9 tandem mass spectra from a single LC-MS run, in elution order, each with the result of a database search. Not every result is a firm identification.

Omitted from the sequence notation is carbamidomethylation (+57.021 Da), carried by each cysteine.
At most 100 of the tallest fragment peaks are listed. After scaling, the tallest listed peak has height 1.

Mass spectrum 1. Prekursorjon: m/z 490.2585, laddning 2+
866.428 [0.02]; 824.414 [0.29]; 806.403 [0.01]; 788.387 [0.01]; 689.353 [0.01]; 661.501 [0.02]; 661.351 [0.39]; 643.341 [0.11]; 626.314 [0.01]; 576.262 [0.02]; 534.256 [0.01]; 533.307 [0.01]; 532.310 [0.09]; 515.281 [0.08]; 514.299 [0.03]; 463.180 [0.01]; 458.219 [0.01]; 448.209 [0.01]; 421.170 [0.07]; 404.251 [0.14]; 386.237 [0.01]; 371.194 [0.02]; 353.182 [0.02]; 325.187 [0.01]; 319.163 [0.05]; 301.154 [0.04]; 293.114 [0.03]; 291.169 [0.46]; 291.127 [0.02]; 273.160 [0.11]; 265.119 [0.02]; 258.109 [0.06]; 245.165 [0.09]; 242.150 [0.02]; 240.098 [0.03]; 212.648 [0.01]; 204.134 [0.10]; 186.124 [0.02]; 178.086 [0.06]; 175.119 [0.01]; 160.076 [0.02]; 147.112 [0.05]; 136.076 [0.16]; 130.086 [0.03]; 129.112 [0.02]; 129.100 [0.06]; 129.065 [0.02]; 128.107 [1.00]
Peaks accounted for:
128.107,a1
291.169,y3
661.351,y6
824.414,y7
136.076,Imm-Y
404.251,y4
273.160,y3-H2O
643.341,y6-H2O
204.134,y2
532.310,y5
515.281,y5-NH3
421.170,internal YEQ
258.109,internal EQ
147.112,y1
319.163,b2
301.154,b2-H2O
514.299,y5-H2O
240.098,internal EQ-H2O
293.114,internal YE
130.086,y1-NH3
242.150,internal QL
186.124,y2-H2O
353.182,internal EQL-H2O
371.194,internal EQL
129.112,a1 isotope
576.262,b4
265.119,internal YE-CO
806.403,y7-H2O
386.237,y4-H2O
448.209,b3
689.353,b5
534.256,internal YEQL
Proposed sequence: [Acetyl]-LYEQLSGK (confidence 85%)
Chemical formula: C44H70N10O15; Calculated monoisotopic mass: 978.5022 Da; Share of listed intensity explained: 90%; Stretches of unproven order: none

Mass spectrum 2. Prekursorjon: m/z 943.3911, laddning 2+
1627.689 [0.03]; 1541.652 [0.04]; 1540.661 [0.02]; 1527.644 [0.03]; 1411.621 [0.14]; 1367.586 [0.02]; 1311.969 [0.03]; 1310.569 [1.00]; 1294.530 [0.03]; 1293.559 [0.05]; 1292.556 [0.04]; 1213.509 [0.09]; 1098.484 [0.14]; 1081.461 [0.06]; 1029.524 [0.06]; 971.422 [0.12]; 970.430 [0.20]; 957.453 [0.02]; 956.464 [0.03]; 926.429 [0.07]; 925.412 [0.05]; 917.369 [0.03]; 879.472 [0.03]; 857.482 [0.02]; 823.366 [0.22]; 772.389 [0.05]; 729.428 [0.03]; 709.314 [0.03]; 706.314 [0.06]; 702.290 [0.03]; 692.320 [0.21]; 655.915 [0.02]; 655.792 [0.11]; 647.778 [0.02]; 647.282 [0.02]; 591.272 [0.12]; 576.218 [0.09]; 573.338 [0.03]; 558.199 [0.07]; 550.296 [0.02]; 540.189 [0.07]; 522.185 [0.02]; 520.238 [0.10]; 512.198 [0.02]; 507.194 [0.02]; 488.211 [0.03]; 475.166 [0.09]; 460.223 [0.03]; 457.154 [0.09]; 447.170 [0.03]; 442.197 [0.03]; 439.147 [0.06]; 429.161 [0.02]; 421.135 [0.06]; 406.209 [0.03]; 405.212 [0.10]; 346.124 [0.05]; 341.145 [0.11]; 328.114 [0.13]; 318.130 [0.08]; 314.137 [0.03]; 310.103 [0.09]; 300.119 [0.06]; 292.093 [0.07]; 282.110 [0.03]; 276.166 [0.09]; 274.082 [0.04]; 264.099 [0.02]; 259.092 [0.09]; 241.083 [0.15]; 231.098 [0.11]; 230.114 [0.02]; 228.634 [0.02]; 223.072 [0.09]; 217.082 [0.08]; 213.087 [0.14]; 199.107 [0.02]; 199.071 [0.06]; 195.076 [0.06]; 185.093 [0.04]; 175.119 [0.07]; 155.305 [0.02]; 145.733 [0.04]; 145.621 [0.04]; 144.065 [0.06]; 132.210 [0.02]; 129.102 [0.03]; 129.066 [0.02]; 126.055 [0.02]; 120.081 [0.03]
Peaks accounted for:
1310.569,y11
823.366,y7
692.320,y6
970.430,y8
241.083,b2-H2O
1098.484,y9
213.087,internal PD
1411.621,y12
328.114,b3-H2O
591.272,y5
341.145,internal PDQ
231.098,a2
655.792,y11 2+
405.212,y3
520.238,y4
1213.509,y10
457.154,b4-H2O
276.166,y2
576.218,b5
475.166,b4
259.092,b2
217.082,internal SE
318.130,a3
558.199,b5-H2O
175.119,y1
706.314,y12 2+
1081.461,y9-NH3
199.071,internal SE-H2O
144.065,a1
346.124,b3
1293.559,y11-NH3
185.093,internal PD-CO
1292.556,y11-H2O
1541.652,y13 isotope
447.170,a4
488.211,internal PDQF
1627.689,y14
314.137,internal TPD
120.081,Imm-F
647.778,y11-NH3 2+ isotope
1540.661,y13
647.282,y11-NH3 2+
199.107,internal TP
Proposed sequence: [Acetyl]-ESSETPDQFMTADETR (confidence 85%)
Chemical formula: C76H116N20O34S; Calculated monoisotopic mass: 1884.7684 Da; Share of listed intensity explained: 71%; Stretches of unproven order: E1-S2

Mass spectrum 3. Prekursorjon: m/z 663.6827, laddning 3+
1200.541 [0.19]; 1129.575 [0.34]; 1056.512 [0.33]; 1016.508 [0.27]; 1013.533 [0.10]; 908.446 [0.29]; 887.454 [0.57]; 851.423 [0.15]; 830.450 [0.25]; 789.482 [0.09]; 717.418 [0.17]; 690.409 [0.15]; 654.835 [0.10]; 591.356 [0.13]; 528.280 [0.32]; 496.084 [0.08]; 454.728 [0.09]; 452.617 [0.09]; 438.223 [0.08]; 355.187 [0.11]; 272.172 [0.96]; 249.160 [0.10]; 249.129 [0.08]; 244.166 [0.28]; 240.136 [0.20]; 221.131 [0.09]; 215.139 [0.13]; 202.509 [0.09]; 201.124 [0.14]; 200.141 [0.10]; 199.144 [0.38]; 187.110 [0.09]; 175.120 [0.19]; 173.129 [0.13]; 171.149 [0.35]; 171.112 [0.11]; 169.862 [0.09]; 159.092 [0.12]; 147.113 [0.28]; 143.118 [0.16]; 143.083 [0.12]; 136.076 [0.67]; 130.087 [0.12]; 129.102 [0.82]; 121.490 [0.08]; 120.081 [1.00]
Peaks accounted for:
120.081,Imm-F
129.102,y1-H2O
136.076,Imm-Y
528.280,b4
908.446,b8
244.166,y2
147.113,y1
1200.541,b10
851.423,b7
690.409,y6
591.356,y5
130.087,y1-NH3
454.728,b8 2+
789.482,y7
Proposed sequence: [Acetyl]-ERVTPPEGYEVVTVFPK (confidence 70%)

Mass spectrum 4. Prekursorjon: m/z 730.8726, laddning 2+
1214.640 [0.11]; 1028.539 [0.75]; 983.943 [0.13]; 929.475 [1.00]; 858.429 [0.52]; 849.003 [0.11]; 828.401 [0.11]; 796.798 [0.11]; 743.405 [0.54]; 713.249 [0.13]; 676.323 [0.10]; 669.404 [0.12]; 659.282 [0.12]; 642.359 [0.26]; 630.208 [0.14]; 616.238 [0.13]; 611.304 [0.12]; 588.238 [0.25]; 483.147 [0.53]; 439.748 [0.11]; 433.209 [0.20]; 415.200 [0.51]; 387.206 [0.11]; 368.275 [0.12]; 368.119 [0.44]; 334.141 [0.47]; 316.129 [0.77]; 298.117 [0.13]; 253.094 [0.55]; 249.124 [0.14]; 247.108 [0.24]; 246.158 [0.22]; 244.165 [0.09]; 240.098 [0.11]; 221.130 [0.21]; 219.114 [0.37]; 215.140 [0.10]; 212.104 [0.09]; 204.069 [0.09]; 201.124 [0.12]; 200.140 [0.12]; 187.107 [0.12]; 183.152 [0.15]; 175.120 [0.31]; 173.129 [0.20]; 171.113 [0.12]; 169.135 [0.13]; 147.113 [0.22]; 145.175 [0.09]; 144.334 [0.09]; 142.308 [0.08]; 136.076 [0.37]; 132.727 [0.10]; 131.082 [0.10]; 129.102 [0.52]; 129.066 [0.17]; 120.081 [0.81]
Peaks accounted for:
929.475,y8
120.081,Imm-F
316.129,b3-H2O
1028.539,y9
743.405,y6
858.429,y7
415.200,b4-H2O
334.141,b3
219.114,a2
175.120,y1
642.359,y5
247.108,b2
433.209,b4
187.107,internal SV
171.113,internal VA
1214.640,y11
Proposed sequence: [Acetyl]-GFSVVADTPELQR (confidence 85%)
Chemical formula: C64H101N17O22; Calculated monoisotopic mass: 1459.7307 Da; Share of listed intensity explained: 50%; Stretches of unproven order: G1-F2, P9-Q12

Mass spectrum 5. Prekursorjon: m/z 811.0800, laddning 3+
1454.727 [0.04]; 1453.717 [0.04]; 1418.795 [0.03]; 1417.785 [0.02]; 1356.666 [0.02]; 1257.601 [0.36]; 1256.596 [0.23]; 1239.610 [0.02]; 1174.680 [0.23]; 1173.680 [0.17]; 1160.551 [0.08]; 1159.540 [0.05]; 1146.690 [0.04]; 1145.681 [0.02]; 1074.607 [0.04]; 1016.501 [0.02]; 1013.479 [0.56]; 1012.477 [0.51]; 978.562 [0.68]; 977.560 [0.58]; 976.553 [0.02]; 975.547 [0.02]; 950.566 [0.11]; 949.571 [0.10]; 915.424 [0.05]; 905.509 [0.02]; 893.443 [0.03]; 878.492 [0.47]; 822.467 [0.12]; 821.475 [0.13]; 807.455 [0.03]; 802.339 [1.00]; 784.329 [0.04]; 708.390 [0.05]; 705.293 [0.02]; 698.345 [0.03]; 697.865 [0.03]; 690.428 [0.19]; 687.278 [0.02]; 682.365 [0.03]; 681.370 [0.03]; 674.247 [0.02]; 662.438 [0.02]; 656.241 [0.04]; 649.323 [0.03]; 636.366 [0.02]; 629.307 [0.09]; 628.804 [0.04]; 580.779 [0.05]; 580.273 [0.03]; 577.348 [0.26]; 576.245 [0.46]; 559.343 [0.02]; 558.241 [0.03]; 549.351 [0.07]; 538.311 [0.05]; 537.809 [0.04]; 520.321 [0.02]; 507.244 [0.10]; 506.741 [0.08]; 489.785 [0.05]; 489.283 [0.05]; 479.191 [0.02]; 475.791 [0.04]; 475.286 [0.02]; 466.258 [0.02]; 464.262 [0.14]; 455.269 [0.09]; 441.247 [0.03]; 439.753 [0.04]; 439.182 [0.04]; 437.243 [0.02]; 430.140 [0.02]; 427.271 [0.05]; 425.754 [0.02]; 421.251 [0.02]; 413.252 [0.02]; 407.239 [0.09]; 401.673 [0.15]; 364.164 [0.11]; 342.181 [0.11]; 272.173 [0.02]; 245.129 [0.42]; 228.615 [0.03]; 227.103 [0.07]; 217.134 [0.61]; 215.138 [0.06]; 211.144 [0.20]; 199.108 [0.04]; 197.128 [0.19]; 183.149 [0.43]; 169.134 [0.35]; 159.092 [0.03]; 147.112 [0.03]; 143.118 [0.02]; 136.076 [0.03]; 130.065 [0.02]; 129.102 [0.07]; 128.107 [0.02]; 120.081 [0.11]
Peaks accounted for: none made
Proposed sequence: no confident match

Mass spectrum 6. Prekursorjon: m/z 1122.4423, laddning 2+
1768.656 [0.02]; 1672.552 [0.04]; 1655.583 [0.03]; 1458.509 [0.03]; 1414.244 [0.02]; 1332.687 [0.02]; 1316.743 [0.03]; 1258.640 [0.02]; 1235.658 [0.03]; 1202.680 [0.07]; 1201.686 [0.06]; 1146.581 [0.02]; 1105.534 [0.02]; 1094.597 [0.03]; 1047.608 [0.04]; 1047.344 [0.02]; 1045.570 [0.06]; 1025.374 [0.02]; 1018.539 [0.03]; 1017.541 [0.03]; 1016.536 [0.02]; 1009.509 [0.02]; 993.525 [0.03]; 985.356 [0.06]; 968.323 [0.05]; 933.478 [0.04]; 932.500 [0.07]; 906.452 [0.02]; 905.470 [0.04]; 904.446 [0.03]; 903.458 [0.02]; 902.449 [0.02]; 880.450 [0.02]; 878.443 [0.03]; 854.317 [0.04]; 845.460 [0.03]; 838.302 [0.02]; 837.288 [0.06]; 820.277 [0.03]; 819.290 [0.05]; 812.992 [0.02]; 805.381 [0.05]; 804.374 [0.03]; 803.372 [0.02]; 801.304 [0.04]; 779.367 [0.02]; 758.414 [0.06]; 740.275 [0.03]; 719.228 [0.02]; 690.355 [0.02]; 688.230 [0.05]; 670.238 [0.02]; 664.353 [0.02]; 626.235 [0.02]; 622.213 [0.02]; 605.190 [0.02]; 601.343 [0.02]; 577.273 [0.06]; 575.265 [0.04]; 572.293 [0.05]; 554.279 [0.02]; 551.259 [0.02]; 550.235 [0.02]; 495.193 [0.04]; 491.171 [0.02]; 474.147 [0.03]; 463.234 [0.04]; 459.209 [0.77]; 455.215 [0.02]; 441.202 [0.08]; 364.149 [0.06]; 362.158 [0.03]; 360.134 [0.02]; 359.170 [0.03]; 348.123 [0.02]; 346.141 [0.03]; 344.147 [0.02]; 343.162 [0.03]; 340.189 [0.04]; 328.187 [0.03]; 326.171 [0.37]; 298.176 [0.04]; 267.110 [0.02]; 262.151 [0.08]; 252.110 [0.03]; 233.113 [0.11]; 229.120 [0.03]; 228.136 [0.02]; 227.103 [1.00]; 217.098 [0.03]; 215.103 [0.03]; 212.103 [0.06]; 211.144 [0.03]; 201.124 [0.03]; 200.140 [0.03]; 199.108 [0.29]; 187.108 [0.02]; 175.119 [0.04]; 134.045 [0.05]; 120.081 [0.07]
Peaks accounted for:
459.209,y4
326.171,internal DLP
233.113,y2
441.202,y4-H2O
120.081,Imm-F
985.356,b8
837.288,b7-NH3
364.149,b3
134.045,y1
572.293,y5
968.323,b8-NH3
854.317,b7
340.189,internal LPE
495.193,b4
346.141,b3-H2O
215.103,y2-H2O
1458.509,b13
362.158,y3
1655.583,b15-NH3
740.275,b6
217.098,b2-H2O
328.187,internal VDL
626.235,b5
348.123,internal SEM
491.171,internal MMNN
455.215,internal DLPE
554.279,y5-H2O
344.147,y3-H2O
360.134,internal MNN
1768.656,b16-NH3
Proposed sequence: FSEMMNNMGGDEDVDLPEVD (confidence 99%)
Chemical formula: C91H138N22O38S3; Calculated monoisotopic mass: 2242.8705 Da; Share of listed intensity explained: 39%; Stretches of unproven order: F1-E3, G9-D13, V14-D15

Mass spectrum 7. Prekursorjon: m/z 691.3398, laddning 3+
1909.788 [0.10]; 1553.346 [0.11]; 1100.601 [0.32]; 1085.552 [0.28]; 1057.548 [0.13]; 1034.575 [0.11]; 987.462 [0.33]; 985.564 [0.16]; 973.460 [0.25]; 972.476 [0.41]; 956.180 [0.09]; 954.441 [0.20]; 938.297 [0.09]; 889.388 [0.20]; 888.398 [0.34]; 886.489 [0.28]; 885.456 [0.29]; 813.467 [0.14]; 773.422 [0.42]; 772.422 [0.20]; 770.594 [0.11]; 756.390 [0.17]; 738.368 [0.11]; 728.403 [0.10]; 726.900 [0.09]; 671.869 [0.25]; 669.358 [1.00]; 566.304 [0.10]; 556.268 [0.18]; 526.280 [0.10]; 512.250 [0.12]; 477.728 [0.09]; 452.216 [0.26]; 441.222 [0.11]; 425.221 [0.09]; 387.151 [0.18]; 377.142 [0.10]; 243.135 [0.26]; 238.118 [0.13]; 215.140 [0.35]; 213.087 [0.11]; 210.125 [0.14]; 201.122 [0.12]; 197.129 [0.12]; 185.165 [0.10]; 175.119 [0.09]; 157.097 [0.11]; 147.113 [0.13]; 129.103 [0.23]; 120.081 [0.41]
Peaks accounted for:
669.358,b5
120.081,Imm-F
972.476,b8
888.398,y7
987.462,y8
1085.552,b9
129.103,y1-H2O
954.441,b8-H2O
556.268,b4
756.390,b6
147.113,y1
1057.548,a9
512.250,y4
738.368,b6-H2O
441.222,y3
477.728,b8-H2O 2+
Proposed sequence: [Acetyl]-RLEDLSESIVNDFAYMK (confidence 75%)

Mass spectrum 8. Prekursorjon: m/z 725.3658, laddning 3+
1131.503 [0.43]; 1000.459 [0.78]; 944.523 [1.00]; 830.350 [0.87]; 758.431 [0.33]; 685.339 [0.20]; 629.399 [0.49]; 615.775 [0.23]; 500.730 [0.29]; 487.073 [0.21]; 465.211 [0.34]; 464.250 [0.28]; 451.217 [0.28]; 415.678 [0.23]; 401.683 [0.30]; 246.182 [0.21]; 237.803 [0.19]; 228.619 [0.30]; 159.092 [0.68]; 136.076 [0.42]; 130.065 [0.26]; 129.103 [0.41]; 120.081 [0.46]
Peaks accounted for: none made
Proposed sequence: unknown

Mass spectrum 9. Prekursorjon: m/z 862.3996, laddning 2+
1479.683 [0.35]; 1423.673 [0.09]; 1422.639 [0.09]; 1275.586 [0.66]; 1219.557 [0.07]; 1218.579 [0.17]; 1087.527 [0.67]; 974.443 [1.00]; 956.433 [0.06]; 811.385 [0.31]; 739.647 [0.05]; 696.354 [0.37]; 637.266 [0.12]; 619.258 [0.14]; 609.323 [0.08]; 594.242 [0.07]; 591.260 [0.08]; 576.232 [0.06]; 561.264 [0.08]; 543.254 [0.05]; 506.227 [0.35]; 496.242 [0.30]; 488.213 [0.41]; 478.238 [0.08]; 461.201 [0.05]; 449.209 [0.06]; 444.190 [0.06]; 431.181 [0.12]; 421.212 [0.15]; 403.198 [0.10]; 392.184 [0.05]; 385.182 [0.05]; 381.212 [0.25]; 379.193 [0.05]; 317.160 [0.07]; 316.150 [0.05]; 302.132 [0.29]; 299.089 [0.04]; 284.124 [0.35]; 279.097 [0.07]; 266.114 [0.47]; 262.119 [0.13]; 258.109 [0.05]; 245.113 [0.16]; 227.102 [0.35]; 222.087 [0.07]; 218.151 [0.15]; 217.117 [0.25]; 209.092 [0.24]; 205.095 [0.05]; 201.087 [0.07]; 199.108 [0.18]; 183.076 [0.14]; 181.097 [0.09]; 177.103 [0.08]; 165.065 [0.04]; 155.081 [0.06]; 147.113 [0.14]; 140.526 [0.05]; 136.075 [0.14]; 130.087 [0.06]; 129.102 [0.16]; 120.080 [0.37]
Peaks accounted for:
974.443,y8
1087.527,y9
1275.586,y11
488.213,b5-H2O
696.354,y6
120.080,Imm-F
1479.683,y13
506.227,b5
227.102,b2-H2O
284.124,b3-H2O
811.385,y7
496.242,y4
302.132,b3
217.117,a2
381.212,y3
1218.579,y10
129.102,y1-H2O
245.113,b2
421.212,a4
218.151,y2
136.075,Imm-Y
147.113,y1
619.258,b6-H2O
262.119,internal GFG
637.266,b6
1422.639,y12
177.103,internal GF-CO
478.238,y4-H2O
609.323,y5
279.097,internal YD
449.209,b4
956.433,y8-H2O
130.087,y1-NH3
205.095,internal GF
392.184,internal IYD
316.150,internal DSL
Proposed sequence: [Acetyl]-TTGFGMIYDSLDYAK (confidence 85%)
Chemical formula: C78H114N16O26S; Calculated monoisotopic mass: 1722.7811 Da; Share of listed intensity explained: 77%; Stretches of unproven order: T1-T2

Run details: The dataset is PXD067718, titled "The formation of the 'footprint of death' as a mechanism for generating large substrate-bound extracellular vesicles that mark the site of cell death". Species: Homo sapiens. A431 cells treated with ABT-737 plus S63845; FOOD enriched in situ by PBS washes and trypsin/EDTA, lysed; SDS-PAGE, 10 bands per lane, in-gel trypsin digestion; nano-LC C18, Orbitrap Eclipse, positive DDA, HCD. Sample conditions: strain: A431; treatment: BH3-mimetic cocktail (ABT-737 plus S63845); dose: 2.5 µM ABT-737, 0.5 µM S63845. Protease used: trypsin. How were the spectra acquired? On Orbitrap Eclipse, using HCD.